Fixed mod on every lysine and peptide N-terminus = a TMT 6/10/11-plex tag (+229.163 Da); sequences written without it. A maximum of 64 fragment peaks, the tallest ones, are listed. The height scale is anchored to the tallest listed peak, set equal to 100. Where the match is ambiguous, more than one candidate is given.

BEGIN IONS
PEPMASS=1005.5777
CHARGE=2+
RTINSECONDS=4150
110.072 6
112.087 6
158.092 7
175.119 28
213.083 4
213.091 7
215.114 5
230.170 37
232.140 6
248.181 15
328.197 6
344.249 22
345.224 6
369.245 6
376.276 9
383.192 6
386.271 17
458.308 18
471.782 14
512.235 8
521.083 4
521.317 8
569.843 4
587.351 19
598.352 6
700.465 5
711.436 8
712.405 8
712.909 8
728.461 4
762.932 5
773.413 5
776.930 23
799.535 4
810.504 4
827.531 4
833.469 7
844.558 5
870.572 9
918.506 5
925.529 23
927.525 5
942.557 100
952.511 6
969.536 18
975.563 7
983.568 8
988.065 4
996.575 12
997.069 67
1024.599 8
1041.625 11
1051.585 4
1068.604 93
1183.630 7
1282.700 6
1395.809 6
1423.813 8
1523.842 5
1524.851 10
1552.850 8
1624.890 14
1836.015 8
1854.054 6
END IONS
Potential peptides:
1. RTGAIVDVPVGEELLGR, probability 0.99
Modifications: only the fixed ones
Calculated mass: 2009.1472 Da
Intensity explained: 82%
Cleavages seen: 13 of 16
Explained peaks: 112.087 immonium R-NH3, 158.092 y1-NH3, 175.119 y1, 215.114 y2-NH3, 230.170 whole tag, 232.140 y2, 328.197 y3-NH3, 345.224 y3, 383.192 int(PVGE), 386.271 b1, 458.308 y4, 512.235 int(PVGEE), 521.317 b8++, 569.843 b9++, 587.351 y5, 598.352 b4-NH3, 700.465 a5, 711.436 b5-NH3, 712.405 b12++, 712.909 b12++ isotope, 728.461 b5, 773.413 y7, 776.930 b13++, 799.535 a6, 810.504 b6-NH3, 827.531 b6, 833.469 b14++, 925.529 b7-NH3, 942.557 b7, 952.511 y9-NH3, 969.536 y9, 996.575 parent-H2O++, 997.069 parent-NH3++, 1024.599 b8-NH3, 1041.625 b8, 1051.585 y10-NH3, 1068.604 y10, 1183.630 y11, 1282.700 y12, 1395.809 a12, 1423.813 b12, 1523.842 y15, 1524.851 a13, 1552.850 b13, 1624.890 y16

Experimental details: In terms of species, the sample is from Equus caballus. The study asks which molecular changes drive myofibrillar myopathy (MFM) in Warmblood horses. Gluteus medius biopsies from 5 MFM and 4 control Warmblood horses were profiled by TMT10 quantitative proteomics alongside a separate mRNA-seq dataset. Sample conditions: strain: Warmblood; material: gluteus medius muscle; mixed groups: myofibrillar myopathy and control horses in one TMT10 set; extract: RIPA buffer protein extract, tryptic peptides. Proteolytic enzyme: trypsin. Instrument: Q Exactive HF.